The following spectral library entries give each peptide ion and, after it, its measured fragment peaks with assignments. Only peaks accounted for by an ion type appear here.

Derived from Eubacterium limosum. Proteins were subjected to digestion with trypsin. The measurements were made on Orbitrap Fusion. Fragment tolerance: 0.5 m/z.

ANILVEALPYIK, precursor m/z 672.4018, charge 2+
(299.17,6) "b_3"
(412.25,6) "b_4"
(483.36,2) "a_5"
(494.28,6) "b_5-NH3"
(511.32,12) "b_5"
(512.40,2) "b_5 M+1"
(520.29,100) "y_4"
(521.28,23) "y_4 M+1"
(579.99,2) "y_10 2+"
(623.34,3) "b_6-NH3"
(633.37,19) "y_5"
(634.39,4) "y_5 M+1"
(640.35,6) "b_6"
(641.44,2) "b_6 M+1"
(694.33,6) "b_7-NH3"
(695.33,2) "b_7-NH3 M+1"
(704.42,9) "y_6"
(705.32,4) "y_6 M+1"
(711.35,11) "b_7"
(712.41,4) "b_7 M+1"
(796.50,3) "a_8"
(807.44,28) "b_8-NH3"
(808.45,11) "b_8-NH3 M+1"
(816.46,3) "y_7-NH3"
(824.50,60) "b_8"
(825.49,24) "b_8 M+1"
(833.46,25) "y_7"
(834.41,9) "y_7 M+1"
(932.49,18) "y_8"
(933.47,8) "y_8 M+1"
(1045.55,8) "y_9"
(1046.58,5) "y_9 M+1"
(1084.59,2) "b_10"
(1197.59,11) "b_11"
(1198.59,6) "b_11 M+1"
Confidence: 0.99